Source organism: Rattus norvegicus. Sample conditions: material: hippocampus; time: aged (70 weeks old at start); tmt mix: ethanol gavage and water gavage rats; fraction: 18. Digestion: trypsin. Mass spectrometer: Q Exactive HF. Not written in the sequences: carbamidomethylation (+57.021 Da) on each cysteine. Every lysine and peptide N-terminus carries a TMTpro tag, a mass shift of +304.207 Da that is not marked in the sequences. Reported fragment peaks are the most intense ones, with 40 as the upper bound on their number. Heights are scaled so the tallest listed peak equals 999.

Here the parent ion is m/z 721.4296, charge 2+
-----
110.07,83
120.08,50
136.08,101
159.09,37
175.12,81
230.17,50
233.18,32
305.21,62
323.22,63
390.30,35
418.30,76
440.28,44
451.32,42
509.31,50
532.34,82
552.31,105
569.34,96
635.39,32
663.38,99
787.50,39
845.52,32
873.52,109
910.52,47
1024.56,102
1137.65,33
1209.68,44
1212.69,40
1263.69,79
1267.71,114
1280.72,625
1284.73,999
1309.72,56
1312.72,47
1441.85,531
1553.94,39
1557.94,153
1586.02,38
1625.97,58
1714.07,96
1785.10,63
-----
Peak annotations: 175.12 y(1) +R, 569.34 y(5), 910.52 y(8) +MPL, 1024.56 y(9) +N, 418.30 b(1) +L, 532.34 b(2) +N, 663.38 b(3) +M, 873.52 b(5) +PL, 552.31 y(5)-NH3, 390.30 a(1), 635.39 a(3), 845.52 a(5), 1441.85 parent, 305.21 cleaved tag
Best match: LNMPLPPISR (0.99)
Calculated mass: 1440.8447 Da | Error: -0.1 ppm | Order not shown by the fragments: P4-L5, P6-S9